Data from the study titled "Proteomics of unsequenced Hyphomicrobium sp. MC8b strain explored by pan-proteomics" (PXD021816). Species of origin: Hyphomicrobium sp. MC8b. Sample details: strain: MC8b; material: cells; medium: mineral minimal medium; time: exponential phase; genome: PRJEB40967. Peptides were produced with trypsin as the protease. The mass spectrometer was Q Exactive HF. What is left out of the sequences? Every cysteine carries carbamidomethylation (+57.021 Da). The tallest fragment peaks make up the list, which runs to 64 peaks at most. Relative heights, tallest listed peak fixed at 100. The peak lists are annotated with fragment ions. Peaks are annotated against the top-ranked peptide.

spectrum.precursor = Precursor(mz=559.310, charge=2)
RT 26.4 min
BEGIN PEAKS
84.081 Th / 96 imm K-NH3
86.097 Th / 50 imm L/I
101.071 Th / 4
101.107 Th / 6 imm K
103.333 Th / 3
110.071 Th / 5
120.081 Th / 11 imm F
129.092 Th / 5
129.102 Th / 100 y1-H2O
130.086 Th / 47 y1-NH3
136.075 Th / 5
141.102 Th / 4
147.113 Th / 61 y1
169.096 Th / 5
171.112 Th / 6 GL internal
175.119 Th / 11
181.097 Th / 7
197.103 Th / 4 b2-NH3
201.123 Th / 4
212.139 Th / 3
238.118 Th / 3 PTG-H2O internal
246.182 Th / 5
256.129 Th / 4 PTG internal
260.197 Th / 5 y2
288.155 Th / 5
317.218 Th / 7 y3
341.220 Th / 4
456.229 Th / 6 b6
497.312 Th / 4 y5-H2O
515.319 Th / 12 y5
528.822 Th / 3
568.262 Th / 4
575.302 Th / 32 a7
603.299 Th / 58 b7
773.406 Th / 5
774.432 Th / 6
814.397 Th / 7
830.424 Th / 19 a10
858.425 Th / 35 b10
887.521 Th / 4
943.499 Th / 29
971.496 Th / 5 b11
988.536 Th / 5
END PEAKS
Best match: GRGGAGFPTGLK
Match confidence: 60%
Not ruled out: GRGGAGFPTGIK 30%
Leucine and isoleucine cannot be told apart here.
Precursor neutral mass: 1116.605 Da